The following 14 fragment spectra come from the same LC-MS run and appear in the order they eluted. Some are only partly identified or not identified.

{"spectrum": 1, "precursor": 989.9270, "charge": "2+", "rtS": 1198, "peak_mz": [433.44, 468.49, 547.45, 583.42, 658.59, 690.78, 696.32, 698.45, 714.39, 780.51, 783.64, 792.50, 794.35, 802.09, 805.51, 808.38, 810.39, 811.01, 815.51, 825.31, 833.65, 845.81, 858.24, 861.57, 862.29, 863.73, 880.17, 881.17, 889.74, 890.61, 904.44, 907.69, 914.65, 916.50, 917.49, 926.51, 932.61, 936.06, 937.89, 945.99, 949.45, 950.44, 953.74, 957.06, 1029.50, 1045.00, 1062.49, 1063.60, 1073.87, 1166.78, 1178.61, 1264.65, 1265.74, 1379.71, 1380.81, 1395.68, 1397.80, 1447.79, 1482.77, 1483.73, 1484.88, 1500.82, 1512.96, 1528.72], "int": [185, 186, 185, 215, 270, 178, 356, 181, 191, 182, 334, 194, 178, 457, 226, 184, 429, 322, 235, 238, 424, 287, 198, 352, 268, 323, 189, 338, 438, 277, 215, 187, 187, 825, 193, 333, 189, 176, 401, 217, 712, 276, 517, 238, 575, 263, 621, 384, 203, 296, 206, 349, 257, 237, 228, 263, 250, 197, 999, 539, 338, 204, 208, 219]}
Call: LSSAHSMSDLSGSHMSSEK as its M+1 isotope - probable
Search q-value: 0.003
Ion assignments: {"805.51": "y7", "862.29": "y8", "949.45": "y9", "1062.49": "y10", "1264.65": "y12", "1395.68": "y13", "698.45": "y13^2", "1482.77": "y14", "810.39": "y15^2", "889.74": "y17^2", "583.42": "b6", "714.39": "b7", "916.50": "b9", "1029.50": "b10", "1397.80": "b14", "1528.72": "b15", "808.38": "b16^2", "696.32": "b7-H2O", "1379.71": "b14-H2O", "917.49": "b9 M+1", "950.44": "y9 M+1", "1063.60": "y10 M+1", "1265.74": "y12 M+1", "1380.81": "b14-H2O M+1", "1483.73": "y14 M+1"}

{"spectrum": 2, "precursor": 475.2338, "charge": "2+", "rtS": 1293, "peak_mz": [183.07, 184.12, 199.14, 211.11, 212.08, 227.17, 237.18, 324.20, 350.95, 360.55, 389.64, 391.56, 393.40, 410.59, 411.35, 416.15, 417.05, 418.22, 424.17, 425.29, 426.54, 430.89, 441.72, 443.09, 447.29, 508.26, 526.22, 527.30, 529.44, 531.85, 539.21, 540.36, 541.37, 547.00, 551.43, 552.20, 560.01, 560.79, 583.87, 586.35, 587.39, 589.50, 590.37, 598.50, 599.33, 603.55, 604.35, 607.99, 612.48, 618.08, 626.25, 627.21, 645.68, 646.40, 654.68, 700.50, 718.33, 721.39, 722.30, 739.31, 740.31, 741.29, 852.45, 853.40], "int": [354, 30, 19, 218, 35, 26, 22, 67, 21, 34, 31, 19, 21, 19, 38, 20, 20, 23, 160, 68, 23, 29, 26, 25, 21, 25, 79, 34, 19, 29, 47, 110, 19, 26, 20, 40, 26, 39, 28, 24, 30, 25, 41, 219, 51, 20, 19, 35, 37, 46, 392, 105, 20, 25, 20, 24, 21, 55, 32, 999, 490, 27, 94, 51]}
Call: PILSDSSCK - probable
Ion assignments: {"424.17": "y4", "539.21": "y5", "626.25": "y6", "739.31": "y7", "852.45": "y8", "211.11": "b2", "324.20": "b3", "411.35": "b4", "526.22": "b5", "721.39": "y7-H2O", "508.26": "b5-H2O", "183.07": "a2", "527.30": "b5 M+1", "627.21": "y6 M+1", "740.31": "y7 M+1", "853.40": "y8 M+1"}

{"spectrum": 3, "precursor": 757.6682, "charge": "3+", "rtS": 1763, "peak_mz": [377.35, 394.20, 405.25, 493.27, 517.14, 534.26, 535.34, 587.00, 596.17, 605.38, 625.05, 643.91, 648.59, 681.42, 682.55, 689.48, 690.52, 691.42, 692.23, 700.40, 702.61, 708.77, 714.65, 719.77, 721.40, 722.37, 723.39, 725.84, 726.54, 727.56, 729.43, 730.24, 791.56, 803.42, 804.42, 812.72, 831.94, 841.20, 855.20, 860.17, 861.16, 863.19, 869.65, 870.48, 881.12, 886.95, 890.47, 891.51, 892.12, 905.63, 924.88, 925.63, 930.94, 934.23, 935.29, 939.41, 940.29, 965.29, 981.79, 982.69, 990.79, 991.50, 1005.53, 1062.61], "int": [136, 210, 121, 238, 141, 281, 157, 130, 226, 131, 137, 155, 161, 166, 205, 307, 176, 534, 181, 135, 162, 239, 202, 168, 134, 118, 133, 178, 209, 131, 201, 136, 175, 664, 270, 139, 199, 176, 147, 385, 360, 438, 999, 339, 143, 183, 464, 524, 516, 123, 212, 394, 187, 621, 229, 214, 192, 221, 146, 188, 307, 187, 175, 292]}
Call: AGYLEGGKDSCQGDSGGPVVCSGK - probable
Ion assignments: {"394.20": "y4", "493.27": "y5", "689.48": "y7", "803.42": "y9", "890.47": "y10", "1005.53": "y11", "1062.61": "y12", "869.65": "y19^2", "934.23": "y20^2", "405.25": "b4", "534.26": "b5", "891.51": "b9", "605.38": "b12^2", "939.41": "b20^2", "729.43": "y8-NH3", "990.79": "y21^2 or b21^2", "690.52": "y7 M+1", "804.42": "y9 M+1"}

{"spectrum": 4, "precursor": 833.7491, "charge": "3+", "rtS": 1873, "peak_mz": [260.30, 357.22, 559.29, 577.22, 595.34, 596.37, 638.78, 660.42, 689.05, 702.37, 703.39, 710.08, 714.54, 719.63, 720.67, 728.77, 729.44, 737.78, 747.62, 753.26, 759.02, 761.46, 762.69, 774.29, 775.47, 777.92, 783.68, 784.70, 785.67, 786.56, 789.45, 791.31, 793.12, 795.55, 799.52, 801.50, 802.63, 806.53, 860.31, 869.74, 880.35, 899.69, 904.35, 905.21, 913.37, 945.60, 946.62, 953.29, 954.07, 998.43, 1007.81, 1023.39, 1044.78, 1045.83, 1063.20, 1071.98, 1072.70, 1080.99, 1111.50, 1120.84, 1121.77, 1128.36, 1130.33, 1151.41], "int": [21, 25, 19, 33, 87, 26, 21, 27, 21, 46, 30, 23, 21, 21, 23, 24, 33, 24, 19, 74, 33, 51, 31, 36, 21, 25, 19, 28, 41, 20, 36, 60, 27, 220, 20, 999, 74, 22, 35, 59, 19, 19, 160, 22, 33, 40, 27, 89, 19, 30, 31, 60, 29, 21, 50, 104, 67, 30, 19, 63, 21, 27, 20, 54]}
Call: KIDTHPS(+79.97)PSHSSTVKDSLIELK - favoured; KIDTHPSPS(+79.97)HSSTVKDSLIELK - outside chance
The peaks do not settle the modification site.
Ion assignments (top candidate): {"260.30": "y2", "702.37": "y6", "1044.78": "y9", "660.42": "y12^2", "953.29": "y17^2", "357.22": "b3", "595.34": "b5", "777.92": "b14^2", "761.46": "b7-H3PO4", "793.12": "b15-H3PO4^2", "1128.36": "b21-H3PO4^2", "904.35": "y16^2 or y17-H3PO4^2", "1071.98": "y19^2 or b20-H3PO4^2", "801.50": "prec-H3PO4^3", "596.37": "b5 M+1", "1045.83": "y9 M+1"}

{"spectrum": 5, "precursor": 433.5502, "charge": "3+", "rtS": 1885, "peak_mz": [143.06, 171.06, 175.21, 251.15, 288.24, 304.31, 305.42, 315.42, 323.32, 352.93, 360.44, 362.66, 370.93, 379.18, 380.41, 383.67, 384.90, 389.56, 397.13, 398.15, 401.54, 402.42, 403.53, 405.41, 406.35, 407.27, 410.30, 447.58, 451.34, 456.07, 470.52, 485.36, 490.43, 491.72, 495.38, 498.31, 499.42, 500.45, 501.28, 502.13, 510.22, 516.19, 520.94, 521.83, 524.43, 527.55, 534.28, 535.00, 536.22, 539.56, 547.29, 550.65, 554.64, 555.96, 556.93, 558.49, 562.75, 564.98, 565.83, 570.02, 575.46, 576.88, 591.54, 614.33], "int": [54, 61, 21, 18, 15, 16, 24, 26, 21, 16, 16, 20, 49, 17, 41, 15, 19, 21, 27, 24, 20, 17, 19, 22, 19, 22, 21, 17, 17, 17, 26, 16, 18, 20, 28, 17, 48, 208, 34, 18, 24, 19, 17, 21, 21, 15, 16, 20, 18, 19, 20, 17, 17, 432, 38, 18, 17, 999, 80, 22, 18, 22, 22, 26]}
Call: AVEGDCDIHVLK - favoured
Ion assignments: {"500.45": "y9^2", "564.98": "y10^2", "614.33": "y11^2", "171.06": "b2", "576.88": "b11^2", "555.96": "y10-H2O^2"}

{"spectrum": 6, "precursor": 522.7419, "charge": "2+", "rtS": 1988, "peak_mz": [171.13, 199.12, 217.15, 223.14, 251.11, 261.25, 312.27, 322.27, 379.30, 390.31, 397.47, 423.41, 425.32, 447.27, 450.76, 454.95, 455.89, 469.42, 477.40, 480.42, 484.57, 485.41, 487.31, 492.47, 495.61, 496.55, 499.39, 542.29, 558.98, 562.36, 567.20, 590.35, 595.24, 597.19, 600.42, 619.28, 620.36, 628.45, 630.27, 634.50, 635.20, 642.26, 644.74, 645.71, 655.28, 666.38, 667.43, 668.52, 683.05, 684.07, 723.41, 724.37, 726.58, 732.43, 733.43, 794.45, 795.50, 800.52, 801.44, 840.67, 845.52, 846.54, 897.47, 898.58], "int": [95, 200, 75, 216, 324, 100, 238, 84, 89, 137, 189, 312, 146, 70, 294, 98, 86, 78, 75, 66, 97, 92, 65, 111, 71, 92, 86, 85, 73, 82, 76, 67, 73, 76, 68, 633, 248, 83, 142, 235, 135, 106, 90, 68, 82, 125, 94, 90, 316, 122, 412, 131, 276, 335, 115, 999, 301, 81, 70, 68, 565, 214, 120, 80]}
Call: FCAGYLEGGK - probable
Ion assignments: {"261.25": "y3", "390.31": "y4", "666.38": "y6", "723.41": "y7", "794.45": "y8", "897.47": "y9", "251.11": "b2", "322.27": "b3", "379.30": "b4", "542.29": "b5", "655.28": "b6", "223.14": "a2", "724.37": "y7 M+1", "795.50": "y8 M+1", "898.58": "y9 M+1"}

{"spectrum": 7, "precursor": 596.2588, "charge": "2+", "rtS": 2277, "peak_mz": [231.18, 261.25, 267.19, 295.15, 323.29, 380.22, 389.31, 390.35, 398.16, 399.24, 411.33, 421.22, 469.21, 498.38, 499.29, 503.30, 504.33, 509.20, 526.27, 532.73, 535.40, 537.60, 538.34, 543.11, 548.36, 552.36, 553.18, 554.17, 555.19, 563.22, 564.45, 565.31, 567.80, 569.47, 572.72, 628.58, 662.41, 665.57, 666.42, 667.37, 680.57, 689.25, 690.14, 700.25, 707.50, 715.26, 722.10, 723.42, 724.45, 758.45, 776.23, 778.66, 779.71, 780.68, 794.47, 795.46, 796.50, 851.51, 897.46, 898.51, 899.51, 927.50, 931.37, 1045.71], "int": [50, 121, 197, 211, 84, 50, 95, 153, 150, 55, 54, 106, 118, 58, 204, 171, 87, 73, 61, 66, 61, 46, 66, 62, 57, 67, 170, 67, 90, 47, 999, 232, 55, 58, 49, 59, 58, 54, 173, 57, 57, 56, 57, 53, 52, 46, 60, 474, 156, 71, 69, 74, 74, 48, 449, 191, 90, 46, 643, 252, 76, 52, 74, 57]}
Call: M[+15.9949]FCAGYLEGGK - probable
Ion assignments: {"261.25": "y3", "390.35": "y4", "503.30": "y5", "666.42": "y6", "723.42": "y7", "794.47": "y8", "897.46": "y9", "295.15": "b2", "398.16": "b3", "469.21": "b4", "526.27": "b5", "689.25": "b6", "931.37": "b8", "380.22": "b3-H2O", "267.19": "a2", "399.24": "b3 M+1", "667.37": "y6 M+1", "724.45": "y7 M+1", "795.46": "y8 M+1", "898.51": "y9 M+1"}

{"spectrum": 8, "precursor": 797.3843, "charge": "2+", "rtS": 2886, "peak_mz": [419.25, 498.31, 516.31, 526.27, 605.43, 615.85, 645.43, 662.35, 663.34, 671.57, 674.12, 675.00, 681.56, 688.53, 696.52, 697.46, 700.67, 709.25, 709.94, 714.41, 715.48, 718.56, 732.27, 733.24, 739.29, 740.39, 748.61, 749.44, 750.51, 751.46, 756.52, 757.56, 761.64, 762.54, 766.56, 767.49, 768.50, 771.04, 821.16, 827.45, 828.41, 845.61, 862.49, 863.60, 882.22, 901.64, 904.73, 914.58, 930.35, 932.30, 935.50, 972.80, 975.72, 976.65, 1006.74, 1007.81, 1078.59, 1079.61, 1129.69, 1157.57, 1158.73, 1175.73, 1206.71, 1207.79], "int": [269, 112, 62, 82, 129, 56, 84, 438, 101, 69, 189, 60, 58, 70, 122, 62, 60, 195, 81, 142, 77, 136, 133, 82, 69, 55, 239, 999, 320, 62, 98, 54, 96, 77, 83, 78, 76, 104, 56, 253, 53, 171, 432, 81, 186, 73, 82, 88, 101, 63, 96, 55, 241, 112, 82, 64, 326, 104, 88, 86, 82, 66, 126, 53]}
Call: ASAGTQCLISGWGNTK - probable
Ion assignments: {"419.25": "y4", "605.43": "y5", "662.35": "y6", "749.44": "y7", "862.49": "y8", "975.72": "y9", "1078.59": "y10", "1206.71": "y11", "718.56": "y14^2", "516.31": "b6", "1175.73": "b12", "498.31": "b6-H2O", "714.41": "b8-H2O", "827.45": "b9-H2O", "914.58": "b10-H2O", "1157.57": "b12-H2O", "645.43": "y6-NH3 or y12-H2O^2", "663.34": "y6 M+1", "750.51": "y7 M+1", "863.60": "y8 M+1", "976.65": "y9 M+1", "1079.61": "y10 M+1", "1207.79": "y11 M+1"}

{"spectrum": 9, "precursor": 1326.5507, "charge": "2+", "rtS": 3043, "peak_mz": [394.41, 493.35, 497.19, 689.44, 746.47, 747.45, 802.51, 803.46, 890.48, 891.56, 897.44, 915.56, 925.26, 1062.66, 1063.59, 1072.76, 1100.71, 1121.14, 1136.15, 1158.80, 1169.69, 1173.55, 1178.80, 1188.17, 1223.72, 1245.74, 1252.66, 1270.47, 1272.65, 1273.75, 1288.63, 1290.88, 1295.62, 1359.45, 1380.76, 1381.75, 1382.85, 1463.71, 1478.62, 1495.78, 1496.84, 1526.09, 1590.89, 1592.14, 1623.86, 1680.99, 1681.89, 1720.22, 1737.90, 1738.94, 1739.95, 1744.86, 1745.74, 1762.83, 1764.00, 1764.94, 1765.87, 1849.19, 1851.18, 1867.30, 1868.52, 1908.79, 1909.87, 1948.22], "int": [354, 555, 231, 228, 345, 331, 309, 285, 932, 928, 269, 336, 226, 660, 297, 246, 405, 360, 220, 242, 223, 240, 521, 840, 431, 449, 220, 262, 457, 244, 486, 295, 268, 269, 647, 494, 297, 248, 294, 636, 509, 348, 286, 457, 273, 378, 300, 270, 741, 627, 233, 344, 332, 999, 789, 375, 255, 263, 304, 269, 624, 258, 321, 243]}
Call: MFCAGYLEGGKDSCQGDSGGPVVCSGK - probable
Ion assignments: {"394.41": "y4", "493.35": "y5", "689.44": "y7", "746.47": "y8", "890.48": "y10", "1062.66": "y12", "1380.76": "y15", "1495.78": "y16", "1623.86": "y17", "1680.99": "y18", "1737.90": "y19", "1100.71": "y23^2", "1136.15": "y24^2", "915.56": "b8", "1272.65": "b12", "1590.89": "b15", "1762.83": "b17", "897.44": "b8-H2O", "1744.86": "b17-H2O", "1063.59": "y12 M+1", "1273.75": "b12 M+1", "1381.75": "y15 M+1", "1496.84": "y16 M+1", "1681.89": "y18 M+1", "1738.94": "y19 M+1", "1745.74": "b17-H2O M+1", "1764.00": "b17 M+1"}

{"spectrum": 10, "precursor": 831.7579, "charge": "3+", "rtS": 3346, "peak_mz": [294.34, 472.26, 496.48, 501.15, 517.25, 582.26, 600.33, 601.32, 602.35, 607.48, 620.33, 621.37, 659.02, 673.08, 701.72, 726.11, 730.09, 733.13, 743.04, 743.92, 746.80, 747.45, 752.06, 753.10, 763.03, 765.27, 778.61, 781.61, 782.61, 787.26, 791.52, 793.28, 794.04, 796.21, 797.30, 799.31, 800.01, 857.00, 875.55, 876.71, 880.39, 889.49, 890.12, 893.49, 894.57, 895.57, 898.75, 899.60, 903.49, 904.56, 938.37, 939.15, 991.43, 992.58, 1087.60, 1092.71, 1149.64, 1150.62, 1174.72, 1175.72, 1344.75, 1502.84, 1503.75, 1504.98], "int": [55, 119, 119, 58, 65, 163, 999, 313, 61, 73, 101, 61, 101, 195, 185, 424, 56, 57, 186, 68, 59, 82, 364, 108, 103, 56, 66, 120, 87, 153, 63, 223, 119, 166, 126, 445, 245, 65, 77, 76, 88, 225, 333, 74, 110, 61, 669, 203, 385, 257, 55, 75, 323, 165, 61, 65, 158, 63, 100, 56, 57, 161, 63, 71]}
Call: RPPTPAPWPSSGLGTPLT(+79.97)PPKMK - secure
Ion assignments: {"600.33": "y5", "894.57": "y7", "991.43": "y8", "496.48": "y8^2", "1092.71": "y9", "1149.64": "y10", "796.21": "y15^2", "620.33": "b6", "903.49": "b8", "1087.60": "b10", "1174.72": "b11", "1344.75": "b13", "673.08": "b13^2", "701.72": "b14^2", "1502.84": "b15", "752.06": "b15^2", "857.00": "b17^2", "893.49": "y8-H3PO4", "607.48": "b12-H2O^2", "743.04": "b15-H2O^2", "791.52": "b16-H2O^2", "898.75": "b18-H3PO4^2", "875.55": "a8", "799.31": "prec-H3PO4^3", "601.32": "y5 M+1", "895.57": "y7 M+1", "904.56": "b8 M+1", "992.58": "y8 M+1", "1150.62": "y10 M+1", "1175.72": "b11 M+1", "1503.75": "b15 M+1"}

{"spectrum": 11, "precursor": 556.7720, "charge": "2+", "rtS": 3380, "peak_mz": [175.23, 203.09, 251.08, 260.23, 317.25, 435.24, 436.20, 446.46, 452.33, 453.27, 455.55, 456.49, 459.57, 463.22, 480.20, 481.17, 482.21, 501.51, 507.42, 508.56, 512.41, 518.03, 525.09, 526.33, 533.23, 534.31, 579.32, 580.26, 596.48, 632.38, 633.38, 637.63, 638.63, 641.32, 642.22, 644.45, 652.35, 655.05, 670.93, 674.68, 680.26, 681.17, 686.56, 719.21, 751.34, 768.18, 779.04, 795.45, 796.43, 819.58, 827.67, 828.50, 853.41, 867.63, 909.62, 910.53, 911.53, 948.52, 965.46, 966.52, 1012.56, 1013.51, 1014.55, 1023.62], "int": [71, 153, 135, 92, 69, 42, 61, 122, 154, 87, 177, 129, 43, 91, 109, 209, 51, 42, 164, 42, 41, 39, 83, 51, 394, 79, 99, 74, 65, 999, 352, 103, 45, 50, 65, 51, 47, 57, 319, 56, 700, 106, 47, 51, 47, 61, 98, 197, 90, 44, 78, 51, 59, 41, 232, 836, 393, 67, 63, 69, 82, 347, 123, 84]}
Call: VCN[+0.9840]YVSWIK - probable
Ion assignments: {"260.23": "y2", "533.23": "y4", "632.38": "y5", "795.45": "y6", "910.53": "y7", "1013.51": "y8", "507.42": "y8^2", "203.09": "b2", "481.17": "b4", "580.26": "b5", "853.41": "b7", "966.52": "b8", "463.22": "b4-H2O", "948.52": "b8-H2O", "175.23": "a2", "482.21": "b4 M+1", "534.31": "y4 M+1", "633.38": "y5 M+1", "796.43": "y6 M+1", "911.53": "y7 M+1", "1014.55": "y8 M+1"}

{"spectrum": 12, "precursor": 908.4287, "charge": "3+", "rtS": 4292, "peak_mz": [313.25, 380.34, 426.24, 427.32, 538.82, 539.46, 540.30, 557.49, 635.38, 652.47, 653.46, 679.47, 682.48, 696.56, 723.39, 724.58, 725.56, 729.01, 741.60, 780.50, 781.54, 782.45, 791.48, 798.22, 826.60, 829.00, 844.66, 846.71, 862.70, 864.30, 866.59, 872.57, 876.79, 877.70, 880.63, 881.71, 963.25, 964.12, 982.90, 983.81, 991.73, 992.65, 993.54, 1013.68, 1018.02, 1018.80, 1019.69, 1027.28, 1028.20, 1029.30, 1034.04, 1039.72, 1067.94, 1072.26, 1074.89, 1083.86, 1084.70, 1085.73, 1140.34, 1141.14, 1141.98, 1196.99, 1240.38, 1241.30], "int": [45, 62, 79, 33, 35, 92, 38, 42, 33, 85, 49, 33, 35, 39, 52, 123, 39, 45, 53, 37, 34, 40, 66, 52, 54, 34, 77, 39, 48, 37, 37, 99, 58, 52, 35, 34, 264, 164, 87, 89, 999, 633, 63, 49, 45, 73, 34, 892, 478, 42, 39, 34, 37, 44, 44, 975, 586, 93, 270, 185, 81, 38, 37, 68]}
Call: ENSLILAGGDCQLHTMDLETGTFTR as its M+1 isotope - probable
Ion assignments: {"682.48": "y6", "963.25": "y17^2", "991.73": "y18^2", "1027.28": "y19^2", "1083.86": "y20^2", "1140.34": "y21^2", "557.49": "b5", "741.60": "b7", "426.24": "b4-H2O", "539.46": "b5-H2O", "652.47": "b6-H2O", "723.39": "b7-H2O", "724.58": "b7-NH3", "780.50": "b8-H2O", "982.90": "y18-NH3^2 or y18-H2O^2", "725.56": "b7-NH3 M+1"}

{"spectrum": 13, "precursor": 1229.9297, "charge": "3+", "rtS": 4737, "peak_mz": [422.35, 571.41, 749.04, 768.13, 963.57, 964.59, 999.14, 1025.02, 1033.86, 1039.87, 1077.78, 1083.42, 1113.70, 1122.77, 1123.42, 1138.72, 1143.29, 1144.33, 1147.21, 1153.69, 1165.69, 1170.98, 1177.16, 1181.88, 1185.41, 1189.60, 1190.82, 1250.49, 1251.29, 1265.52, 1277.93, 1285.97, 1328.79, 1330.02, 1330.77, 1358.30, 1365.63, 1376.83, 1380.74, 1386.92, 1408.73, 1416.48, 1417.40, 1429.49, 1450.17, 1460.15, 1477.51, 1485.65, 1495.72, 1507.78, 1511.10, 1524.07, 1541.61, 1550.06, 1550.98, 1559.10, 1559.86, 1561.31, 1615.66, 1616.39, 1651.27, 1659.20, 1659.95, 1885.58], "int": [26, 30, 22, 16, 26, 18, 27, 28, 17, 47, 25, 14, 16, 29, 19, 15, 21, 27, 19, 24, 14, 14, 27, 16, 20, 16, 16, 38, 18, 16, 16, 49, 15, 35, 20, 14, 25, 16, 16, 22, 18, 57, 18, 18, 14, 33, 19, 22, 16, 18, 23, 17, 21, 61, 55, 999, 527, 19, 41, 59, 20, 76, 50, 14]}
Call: VASISLPTSCASAGTQ[+0.9840]CLISGWGNTKSSGTSYPDVLK - uncertain; VASISLPTSCASAGTQCLISGWGN[+0.9840]TKSSGTSYPDVLK - outside chance
The peaks do not settle the modification site.
Ion assignments (top candidate): {"749.04": "y14^2", "999.14": "y19^2", "1330.02": "y26^2", "1460.15": "y29^2", "1511.10": "y30^2", "1077.78": "y32^3", "1659.20": "y33^2", "1559.10": "y31^2 or b32^2"}

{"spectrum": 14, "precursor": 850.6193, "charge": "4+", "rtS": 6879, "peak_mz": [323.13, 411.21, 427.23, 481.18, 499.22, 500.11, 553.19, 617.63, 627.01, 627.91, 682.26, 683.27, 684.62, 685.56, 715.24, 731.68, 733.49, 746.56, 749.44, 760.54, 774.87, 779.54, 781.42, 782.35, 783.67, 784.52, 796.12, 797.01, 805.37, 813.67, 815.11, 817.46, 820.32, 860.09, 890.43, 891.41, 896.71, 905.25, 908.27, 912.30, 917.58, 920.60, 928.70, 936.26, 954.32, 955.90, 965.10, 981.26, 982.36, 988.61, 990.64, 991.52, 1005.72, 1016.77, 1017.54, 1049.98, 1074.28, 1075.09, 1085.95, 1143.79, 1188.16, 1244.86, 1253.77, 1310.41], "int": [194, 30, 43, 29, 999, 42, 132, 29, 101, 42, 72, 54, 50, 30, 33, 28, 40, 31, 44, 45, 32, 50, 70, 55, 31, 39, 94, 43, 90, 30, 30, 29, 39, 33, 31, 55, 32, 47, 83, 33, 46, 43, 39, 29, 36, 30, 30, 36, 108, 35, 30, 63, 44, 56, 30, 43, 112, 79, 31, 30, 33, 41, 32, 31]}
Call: EHMPTLEEFFEEAIEQADPENMVENEYK as its M+1 isotope - favoured; EHMPTLEEFFEEAIEQ(+0.98)ADPENMVENEYK - outside chance; EHMPTLEEFFEEAIEQADPEN(+0.98)MVENEYK - outside chance
Ion assignments (top candidate): {"553.19": "y4", "682.26": "y5", "781.42": "y6", "912.30": "y7", "627.01": "y10^2", "796.12": "b13^2", "1074.28": "b18^2", "820.32": "b7-H2O", "908.27": "b15-H2O^2 or b15-NH3^2"}

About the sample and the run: The sample was prepared from Homo sapiens. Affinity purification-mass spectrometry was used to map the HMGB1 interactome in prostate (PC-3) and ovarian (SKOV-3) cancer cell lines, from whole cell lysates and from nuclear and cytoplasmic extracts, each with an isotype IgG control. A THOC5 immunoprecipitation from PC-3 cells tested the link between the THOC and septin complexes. Sample details: strain: PC-3; material: cancer cells; treatment: anti-THOC5 immunoprecipitation. Digestion enzyme: trypsin. MS2 spectra: CID, acquired on LTQ Orbitrap Velos. MS2 resolution: low (0.5 m/z tolerance).